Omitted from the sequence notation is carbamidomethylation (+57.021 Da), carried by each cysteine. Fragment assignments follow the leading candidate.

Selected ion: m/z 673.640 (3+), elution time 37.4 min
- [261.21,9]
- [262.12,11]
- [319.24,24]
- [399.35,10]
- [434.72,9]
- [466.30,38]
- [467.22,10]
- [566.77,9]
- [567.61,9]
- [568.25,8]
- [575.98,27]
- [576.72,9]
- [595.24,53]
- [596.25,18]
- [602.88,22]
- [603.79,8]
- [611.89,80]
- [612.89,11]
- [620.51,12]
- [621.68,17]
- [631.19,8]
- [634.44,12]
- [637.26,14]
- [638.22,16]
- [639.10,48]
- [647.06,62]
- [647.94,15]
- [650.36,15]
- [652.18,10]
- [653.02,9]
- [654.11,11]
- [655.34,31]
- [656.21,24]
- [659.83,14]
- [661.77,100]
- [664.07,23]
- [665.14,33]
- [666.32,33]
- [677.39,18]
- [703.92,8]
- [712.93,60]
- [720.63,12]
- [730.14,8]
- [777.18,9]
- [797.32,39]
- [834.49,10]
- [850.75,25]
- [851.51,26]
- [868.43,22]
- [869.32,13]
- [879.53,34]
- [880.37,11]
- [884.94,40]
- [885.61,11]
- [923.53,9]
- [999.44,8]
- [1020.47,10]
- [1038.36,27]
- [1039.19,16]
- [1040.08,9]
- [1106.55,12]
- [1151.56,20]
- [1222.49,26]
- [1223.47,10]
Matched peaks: 262.12 [y2 +SR] | 319.24 [y3 +G] | 466.30 [y4 +F] | 595.24 [y5 +E] | 666.32 [y6 +A] | 797.32 [y7 +M] | 399.35 [y7++] | 868.43 [y8 +A] | 434.72 [y8++] | 834.49 [y15++] | 884.94 [y16++ +T] | 1038.36 [b9] | 1151.56 [b10 +I] | 576.72 [b10++] | 1222.49 [b11 +A] | 611.89 [b11++] | 677.39 [b12++ +M] | 850.75 [b15++ +AEF] | 879.53 [b16++ +G] | 602.88 [b11-H2O++] | 777.18 [y14++ or b14++] | 869.32 [y8 M+1] | 1039.19 [b9 M+1] | 1223.47 [b11 M+1]
Candidates:
  SYTDEDLDVIAMAEFGSR, 99%
Modifications: none | Calculated mass: 2017.8939 Da | Matched intensity: 44% | From protein: TetR family transcriptional regulator (B2M23_12545, A0AAC9W346) | Species: Eubacterium limosum | Precursor neutral mass: 2017.898 Da | Order taken from the database: S1-Y2, D4-V9, S17-R18

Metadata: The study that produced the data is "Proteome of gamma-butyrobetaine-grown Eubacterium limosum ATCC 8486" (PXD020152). Biological source: Eubacterium limosum. Sample conditions: strain: ATCC 8486; genome: CP019962.1; material: cells; treatment: gamma-butyrobetaine as growth substrate; dose: 50 mM; medium: defined anaerobic low salt medium. Proteins were cut into peptides with trypsin. Acquired on Orbitrap Fusion. MS2 resolution: low (0.5 m/z tolerance).